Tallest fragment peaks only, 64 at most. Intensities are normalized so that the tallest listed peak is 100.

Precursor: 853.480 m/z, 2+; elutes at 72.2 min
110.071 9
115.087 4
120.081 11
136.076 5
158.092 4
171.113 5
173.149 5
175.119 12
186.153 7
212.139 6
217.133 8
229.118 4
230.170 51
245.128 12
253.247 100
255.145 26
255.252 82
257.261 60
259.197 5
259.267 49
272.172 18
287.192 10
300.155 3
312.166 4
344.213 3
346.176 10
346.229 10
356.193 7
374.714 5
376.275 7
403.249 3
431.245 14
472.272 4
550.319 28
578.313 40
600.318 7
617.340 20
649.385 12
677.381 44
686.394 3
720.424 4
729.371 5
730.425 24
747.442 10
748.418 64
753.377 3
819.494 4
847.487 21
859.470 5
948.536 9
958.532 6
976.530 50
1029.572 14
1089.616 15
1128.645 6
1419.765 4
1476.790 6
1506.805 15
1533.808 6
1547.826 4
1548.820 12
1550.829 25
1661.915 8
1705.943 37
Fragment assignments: 175.119 = y1 +R; 272.172 = y2 +P; 617.340 = y5 +PFT; 730.425 = y6 +I; 859.470 = y7 +E; 958.532 = y8 +V; 1029.572 = y9 +A; 1128.645 = y10 +V; 1419.765 = y13 +SGF; 287.192 = b1 +[+229.1629]-G; 431.245 = b3 +SG; 578.313 = b4 +F; 677.381 = b5 +V; 748.418 = b6 +A; 847.487 = b7 +V; 976.530 = b8 +E; 1089.616 = b9 +I; 158.092 = y1-NH3; 255.145 = y2-NH3; 356.193 = y3-NH3; 600.318 = y5-NH3; 259.197 = a1; 346.229 = a2; 403.249 = a3; 550.319 = a4; 649.385 = a5; 720.424 = a6; 819.494 = a7; 948.536 = a8; 1705.943 = precursor; 171.113 = internal-VA; 217.133 = internal-PF-CO; 229.118 = internal-VE; 245.128 = internal-PF; 300.155 = internal-AVE; 346.176 = internal-PFT; 120.081 = imm. F; 230.170 = tag ion
Interpretation: [+229.1629]-GSGFVAVEIPFTPR
Estimated probability: 99%
Could also be: none close
PTMs: a TMT 6/10/11-plex tag on the N-terminus
Cleavages seen: 10 of 13
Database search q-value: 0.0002
Order not shown by the fragments: S2-G3, P10-T12

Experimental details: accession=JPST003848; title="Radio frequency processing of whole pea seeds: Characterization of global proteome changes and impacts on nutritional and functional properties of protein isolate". Biological source: Lathyrus oleraceus subsp. oleraceus. Sample conditions: material: seed protein isolate. Enzyme: trypsin. Acquisition instrument: Q Exactive.